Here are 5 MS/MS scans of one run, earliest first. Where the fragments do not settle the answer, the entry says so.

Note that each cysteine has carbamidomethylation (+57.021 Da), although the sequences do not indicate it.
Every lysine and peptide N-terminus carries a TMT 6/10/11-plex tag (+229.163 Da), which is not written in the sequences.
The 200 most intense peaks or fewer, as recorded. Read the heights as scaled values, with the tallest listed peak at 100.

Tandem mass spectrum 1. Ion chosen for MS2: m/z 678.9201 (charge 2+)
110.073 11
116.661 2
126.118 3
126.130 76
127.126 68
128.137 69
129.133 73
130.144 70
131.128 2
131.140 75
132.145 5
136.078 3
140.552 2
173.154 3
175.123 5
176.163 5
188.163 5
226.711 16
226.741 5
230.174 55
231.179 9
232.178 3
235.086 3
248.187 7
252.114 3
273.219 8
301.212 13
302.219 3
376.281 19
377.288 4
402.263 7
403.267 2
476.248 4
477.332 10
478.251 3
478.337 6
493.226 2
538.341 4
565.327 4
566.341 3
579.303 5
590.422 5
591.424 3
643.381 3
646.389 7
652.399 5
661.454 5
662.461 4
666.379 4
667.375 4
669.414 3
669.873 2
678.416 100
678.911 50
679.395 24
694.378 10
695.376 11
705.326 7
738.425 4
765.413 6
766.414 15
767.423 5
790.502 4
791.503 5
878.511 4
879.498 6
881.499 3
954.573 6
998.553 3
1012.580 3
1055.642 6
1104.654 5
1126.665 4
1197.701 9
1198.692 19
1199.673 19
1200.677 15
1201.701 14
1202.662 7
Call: ATYEAITK selected as M+2, 0.99
Annotated peaks: 126.130 = reporter ion | 131.140 = reporter ion | 129.133 = reporter ion | 130.144 = reporter ion | 128.137 = reporter ion | 127.126 = reporter ion | 230.174 = whole tag | 376.281 = y1 | 766.414 = b5 13C | 301.212 = b1 | 695.376 = b4 13C | 477.332 = y2 | 694.378 = b4 | 231.179 = whole tag 13C | 273.219 = a1 | 402.263 = b2 | 478.337 = y2 13C | 765.413 = b5 | 661.454 = y4 | 791.503 = y5 13C | 132.145 = reporter ion 13C | 590.422 = y3 | 767.423 = b5 13C2 | 565.327 = b3 | 662.461 = y4 13C | 666.379 = a4 | 790.502 = y5 | 667.375 = a4 13C | 377.288 = y1 13C | 878.511 = b6 | 669.414 = precursor-NH3^2+ | 591.424 = y3 13C | 302.219 = b1 13C | 126.118 = reporter ion | 136.078 = imm Y | 232.178 = whole tag 13C2 | 403.267 = b2 13C

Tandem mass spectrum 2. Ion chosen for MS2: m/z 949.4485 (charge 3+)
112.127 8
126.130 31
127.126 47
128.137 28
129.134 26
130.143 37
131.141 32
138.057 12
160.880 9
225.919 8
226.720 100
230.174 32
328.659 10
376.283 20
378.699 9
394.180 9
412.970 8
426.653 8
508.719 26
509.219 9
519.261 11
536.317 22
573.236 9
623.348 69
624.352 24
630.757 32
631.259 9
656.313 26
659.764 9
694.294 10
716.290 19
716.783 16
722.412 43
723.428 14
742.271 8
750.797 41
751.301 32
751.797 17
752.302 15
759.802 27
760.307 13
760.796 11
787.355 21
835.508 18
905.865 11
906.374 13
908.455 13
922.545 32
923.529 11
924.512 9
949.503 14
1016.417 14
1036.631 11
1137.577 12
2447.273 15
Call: ECHMNDEDGNSYELSLVSCK selected as M+1, 0.98
Annotated peaks: 623.348 = y3 | 127.126 = reporter ion | 722.412 = y4 | 750.797 = b11-H2O^2+ | 130.143 = reporter ion | 751.301 = b11-H2O^2+ 13C | 922.545 = y6 | 230.174 = whole tag | 131.141 = reporter ion | 630.757 = b8^2+ | 126.130 = reporter ion | 128.137 = reporter ion | 759.802 = b11^2+ | 129.134 = reporter ion | 656.313 = b3 | 508.719 = b6^2+ | 624.352 = y3 13C | 536.317 = y2 | 787.355 = b4 | 376.283 = y1 | 716.290 = b10^2+ | 835.508 = y5 | 751.797 = b11-H2O^2+ 13C2 | 716.783 = b10^2+ 13C | 752.302 = b11-H2O^2+ 13C3 | 723.428 = y4 13C | 1016.417 = b6 | 760.307 = b11^2+ 13C | 906.374 = b13^2+ 13C | 519.261 = b2 | 760.796 = b11^2+ 13C2 | 905.865 = b13^2+ | 328.659 = b3^2+ | 631.259 = b8^2+ 13C | 573.236 = b7^2+ | 394.180 = b4^2+ | 509.219 = b6^2+ 13C

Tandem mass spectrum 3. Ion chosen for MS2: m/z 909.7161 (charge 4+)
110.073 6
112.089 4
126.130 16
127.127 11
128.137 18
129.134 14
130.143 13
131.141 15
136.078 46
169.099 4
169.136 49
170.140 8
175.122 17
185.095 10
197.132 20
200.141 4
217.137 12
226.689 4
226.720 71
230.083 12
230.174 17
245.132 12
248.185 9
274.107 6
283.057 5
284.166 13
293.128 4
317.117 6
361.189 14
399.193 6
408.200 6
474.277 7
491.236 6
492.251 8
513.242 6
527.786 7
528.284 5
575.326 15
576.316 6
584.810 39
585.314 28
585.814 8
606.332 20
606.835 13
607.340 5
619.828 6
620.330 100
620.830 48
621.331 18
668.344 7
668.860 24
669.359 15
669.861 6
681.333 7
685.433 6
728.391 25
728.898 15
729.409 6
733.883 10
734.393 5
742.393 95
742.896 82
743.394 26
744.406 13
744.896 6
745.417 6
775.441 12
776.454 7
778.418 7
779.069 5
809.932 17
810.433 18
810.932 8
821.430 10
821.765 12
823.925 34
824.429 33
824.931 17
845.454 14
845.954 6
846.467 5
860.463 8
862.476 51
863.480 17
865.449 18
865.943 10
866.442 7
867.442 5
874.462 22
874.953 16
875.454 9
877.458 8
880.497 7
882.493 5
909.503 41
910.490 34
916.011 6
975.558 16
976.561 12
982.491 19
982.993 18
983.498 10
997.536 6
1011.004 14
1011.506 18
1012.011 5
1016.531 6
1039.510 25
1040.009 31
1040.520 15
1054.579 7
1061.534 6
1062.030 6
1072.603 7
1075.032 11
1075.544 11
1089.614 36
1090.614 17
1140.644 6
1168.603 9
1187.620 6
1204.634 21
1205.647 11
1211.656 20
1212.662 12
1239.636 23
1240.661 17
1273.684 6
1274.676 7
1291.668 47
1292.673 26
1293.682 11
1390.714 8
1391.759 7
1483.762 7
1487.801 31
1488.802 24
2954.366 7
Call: YRPSSAYNAPFYTTNGGAPVSN[Deamidated]NISSLTIGER selected as M+1, 0.70 or YRPSSAYNAPFYTTN[Deamidated]GGAPVSNNISSLTIGER selected as M+1, 0.20
Annotated peaks for the first candidate: 620.330 = b9^2+ | 742.393 = b11^2+ | 742.896 = b11^2+ 13C | 862.476 = y8 | 169.136 = internal-PV-CO | 620.830 = b9^2+ 13C | 1291.668 = y12 | 136.078 = imm Y | 584.810 = b8^2+ | 1089.614 = y10 | 823.925 = b12^2+ | 824.429 = b12^2+ 13C | 1487.801 = y14 | 585.314 = b8^2+ 13C | 1292.673 = y12 13C | 743.394 = b11^2+ 13C2 | 668.860 = b10^2+ | 1488.802 = y14 13C | 1239.636 = b9 | 874.462 = b13^2+ | 1204.634 = y11 | 1211.656 = a9 | 197.132 = internal-PV | 128.137 = reporter ion | 865.449 = b13-H2O^2+ | 621.331 = b9^2+ 13C2 | 230.174 = whole tag | 175.122 = y1 | 1090.614 = y10 13C | 863.480 = y8 13C | 824.931 = b12^2+ 13C2 | 975.558 = y9 | 126.130 = reporter ion | 874.953 = b13^2+ 13C | 669.359 = b10^2+ 13C | 131.141 = reporter ion | 575.326 = y5 | 129.134 = reporter ion | 845.454 = y8-NH3 | 361.189 = y3 | 284.166 = internal-PVS | 130.143 = reporter ion | 245.132 = internal-PF | 217.137 = internal-PF-CO | 775.441 = y7 | 1212.662 = a9 13C | 976.561 = y9 13C | 230.083 = internal-N[Deamidated]N | 127.127 = reporter ion | 1205.647 = y11 13C | 1293.682 = y12 13C2 | 733.883 = b11-NH3^2+ | 865.943 = b13-H2O^2+ 13C | 185.095 = internal-PS | 875.454 = b13^2+ 13C2 | 1168.603 = b8 | 585.814 = b8^2+ 13C2 | 1390.714 = y13 | 170.140 = internal-PV-CO 13C | 1483.762 = b11 | 776.454 = y7 13C | 1072.603 = y10-NH3 | 527.786 = b7^2+ | 1054.579 = b7 | 1274.676 = y12-H2O 13C | 474.277 = y4 | 866.442 = b13-H2O^2+ 13C2 | 1187.620 = y11-NH3 | 408.200 = internal-PFY | 1273.684 = y12-H2O | 513.242 = internal-FYTT | 317.117 = internal-SN[Deamidated]N | 669.861 = b10^2+ 13C2 | 399.193 = internal-PVSN[Deamidated] | 528.284 = b7^2+ 13C | 846.467 = y8-NH3 13C | 734.393 = b11-NH3^2+ 13C | 169.099 = internal-AP | 112.089 = imm R-NH3

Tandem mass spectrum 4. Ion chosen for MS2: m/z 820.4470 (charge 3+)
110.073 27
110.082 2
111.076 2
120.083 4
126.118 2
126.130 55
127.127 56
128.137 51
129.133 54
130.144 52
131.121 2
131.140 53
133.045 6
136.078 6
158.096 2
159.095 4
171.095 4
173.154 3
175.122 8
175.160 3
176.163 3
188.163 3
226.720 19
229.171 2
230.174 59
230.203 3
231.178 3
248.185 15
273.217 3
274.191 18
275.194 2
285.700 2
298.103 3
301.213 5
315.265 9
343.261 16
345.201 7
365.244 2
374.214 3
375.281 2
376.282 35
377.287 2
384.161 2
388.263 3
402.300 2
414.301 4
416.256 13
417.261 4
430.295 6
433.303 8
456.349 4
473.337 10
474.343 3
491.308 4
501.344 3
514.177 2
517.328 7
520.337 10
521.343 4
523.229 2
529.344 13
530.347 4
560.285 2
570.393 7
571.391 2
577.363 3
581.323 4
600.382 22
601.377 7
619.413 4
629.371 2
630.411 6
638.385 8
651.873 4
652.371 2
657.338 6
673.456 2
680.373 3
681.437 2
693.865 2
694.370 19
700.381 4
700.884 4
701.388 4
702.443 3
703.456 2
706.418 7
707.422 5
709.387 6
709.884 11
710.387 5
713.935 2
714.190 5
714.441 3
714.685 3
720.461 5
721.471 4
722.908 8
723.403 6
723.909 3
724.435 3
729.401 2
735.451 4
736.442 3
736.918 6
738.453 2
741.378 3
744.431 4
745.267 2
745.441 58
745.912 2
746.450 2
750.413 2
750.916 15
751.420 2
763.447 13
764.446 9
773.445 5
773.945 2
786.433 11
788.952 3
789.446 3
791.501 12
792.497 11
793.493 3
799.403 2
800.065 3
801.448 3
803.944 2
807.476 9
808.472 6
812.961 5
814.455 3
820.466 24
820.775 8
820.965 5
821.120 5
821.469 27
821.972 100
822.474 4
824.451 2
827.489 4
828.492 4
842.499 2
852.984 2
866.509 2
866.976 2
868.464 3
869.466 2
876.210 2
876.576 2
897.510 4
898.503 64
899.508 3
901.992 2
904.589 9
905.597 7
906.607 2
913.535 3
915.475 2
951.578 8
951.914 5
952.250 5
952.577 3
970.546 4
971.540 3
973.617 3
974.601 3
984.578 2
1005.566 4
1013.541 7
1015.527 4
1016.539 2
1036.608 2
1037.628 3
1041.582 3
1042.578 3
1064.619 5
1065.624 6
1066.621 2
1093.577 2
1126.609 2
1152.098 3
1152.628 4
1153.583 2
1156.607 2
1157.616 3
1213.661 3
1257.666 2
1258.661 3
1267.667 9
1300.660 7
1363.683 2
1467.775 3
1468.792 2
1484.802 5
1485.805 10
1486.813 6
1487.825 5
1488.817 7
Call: ILYTALCHTDAYTWSGK selected as M+1, 0.99
Annotated peaks: 230.174 = whole tag | 127.127 = reporter ion | 126.130 = reporter ion | 129.133 = reporter ion | 131.140 = reporter ion | 130.144 = reporter ion | 128.137 = reporter ion | 376.282 = y1 | 110.073 = imm H | 343.261 = b1 | 791.501 = b5 | 709.884 = b10^2+ 13C | 792.497 = b5 13C | 520.337 = y3 | 315.265 = a1 | 904.589 = b6 | 807.476 = y5 | 433.303 = y2 | 706.418 = y4 | 345.201 = y4-NH3^2+ | 1488.817 = b11 | 1013.541 = b15^2+ | 905.597 = b6 13C | 808.472 = y5 13C | 709.387 = b10^2+ | 133.045 = imm C(cam) | 136.078 = imm Y | 1065.624 = b7 13C | 707.422 = y4 13C | 710.387 = b10^2+ 13C2 | 1064.619 = b7 | 720.461 = b4 | 456.349 = b2 | 521.343 = y3 13C | 700.381 = b10-H2O^2+ | 619.413 = b3 | 700.884 = b10-H2O^2+ 13C | 701.388 = b10-H2O^2+ 13C2 | 970.546 = y6 | 651.873 = b9^2+ | 159.095 = imm W | 721.471 = b4 13C | 789.446 = y5-H2O | 1041.582 = y7 | 702.443 = b4-H2O | 793.493 = b5 13C2 | 1042.578 = y7 13C | 1258.661 = y9 13C | 231.178 = whole tag 13C | 814.455 = precursor-NH3^3+ | 971.540 = y6 13C | 1157.616 = y8 13C | 906.607 = b6 13C2 | 377.287 = y1 13C | 1156.607 = y8 | 1066.621 = b7 13C2 | 1257.666 = y9 | 652.371 = b9^2+ 13C | 111.076 = imm H 13C | 703.456 = b4-H2O 13C | 514.177 = internal-CHTD | 126.118 = reporter ion

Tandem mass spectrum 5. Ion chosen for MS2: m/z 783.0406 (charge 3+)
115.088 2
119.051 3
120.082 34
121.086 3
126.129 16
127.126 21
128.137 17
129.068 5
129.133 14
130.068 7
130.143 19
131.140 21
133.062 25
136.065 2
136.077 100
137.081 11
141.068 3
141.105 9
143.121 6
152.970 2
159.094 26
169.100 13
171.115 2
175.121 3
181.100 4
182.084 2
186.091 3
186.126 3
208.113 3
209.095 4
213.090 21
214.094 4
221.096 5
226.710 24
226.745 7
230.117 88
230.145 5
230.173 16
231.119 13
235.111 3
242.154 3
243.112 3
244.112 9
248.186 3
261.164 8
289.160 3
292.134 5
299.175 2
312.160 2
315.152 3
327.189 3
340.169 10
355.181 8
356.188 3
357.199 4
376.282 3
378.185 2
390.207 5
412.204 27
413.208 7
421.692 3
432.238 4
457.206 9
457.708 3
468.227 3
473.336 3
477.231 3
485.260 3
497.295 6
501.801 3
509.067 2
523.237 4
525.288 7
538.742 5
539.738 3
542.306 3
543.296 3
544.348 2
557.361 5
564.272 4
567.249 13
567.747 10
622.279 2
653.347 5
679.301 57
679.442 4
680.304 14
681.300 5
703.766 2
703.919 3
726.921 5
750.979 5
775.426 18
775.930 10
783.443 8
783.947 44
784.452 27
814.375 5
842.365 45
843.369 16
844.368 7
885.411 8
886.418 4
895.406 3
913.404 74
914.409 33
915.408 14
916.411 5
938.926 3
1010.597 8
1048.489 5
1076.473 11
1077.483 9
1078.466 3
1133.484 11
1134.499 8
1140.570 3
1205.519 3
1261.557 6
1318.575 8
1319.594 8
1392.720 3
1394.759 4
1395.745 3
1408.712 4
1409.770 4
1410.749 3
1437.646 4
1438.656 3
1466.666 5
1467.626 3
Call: CSSDYAYGAGGFPAWGIQPN, 0.99
Annotated peaks: 136.077 = imm Y | 230.117 = y2 | 913.404 = b6 | 679.301 = b4 | 842.365 = b5 | 120.082 = imm F | 914.409 = b6 13C | 412.204 = internal-PAWG | 159.094 = imm W | 133.062 = y1 | 131.140 = reporter ion | 127.126 = reporter ion | 213.090 = y2-NH3 | 130.143 = reporter ion | 128.137 = reporter ion | 843.369 = b5 13C | 230.173 = whole tag | 126.129 = reporter ion | 129.133 = reporter ion | 915.408 = b6 13C2 | 680.304 = b4 13C | 231.119 = y2 13C | 169.100 = internal-PA | 1133.484 = b8 | 1076.473 = b7 | 137.081 = imm Y 13C | 340.169 = y3-H2O | 1077.483 = b7 13C | 141.105 = internal-PA-CO | 244.112 = internal-WG | 1318.575 = b11 | 885.411 = a6 | 1319.594 = b11 13C | 1134.499 = b8 13C | 355.181 = internal-PAW | 525.288 = internal-PAWGI | 844.368 = b5 13C2 | 413.208 = internal-PAWG 13C | 143.121 = internal-GI-CO | 1261.557 = b10 | 653.347 = internal-PAWGIQ | 681.300 = b4 13C2 | 916.411 = b6 13C3 | 292.134 = internal-AYG | 221.096 = internal-YG | 129.068 = internal-GA | 390.207 = b1 | 814.375 = a5 | 564.272 = b3 | 357.199 = internal-WGI | 886.418 = a6 13C | 214.094 = y2-NH3 13C | 485.260 = internal-WGIQ | 243.112 = internal-GAGG | 121.086 = imm F 13C | 186.091 = internal-GAG | 242.154 = internal-IQ | 356.188 = internal-PAW 13C | 235.111 = internal-YA | 315.152 = internal-AWG | 299.175 = internal-GIQ | 171.115 = internal-GI

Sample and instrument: The specimen is from Arabidopsis thaliana. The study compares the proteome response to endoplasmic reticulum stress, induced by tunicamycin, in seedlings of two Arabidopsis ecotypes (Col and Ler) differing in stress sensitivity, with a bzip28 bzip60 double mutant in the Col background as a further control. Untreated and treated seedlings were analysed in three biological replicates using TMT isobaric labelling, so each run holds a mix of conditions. Sample conditions: material: whole seedlings. The proteins had been digested by trypsin. These are HCD spectra acquired on Q Exactive.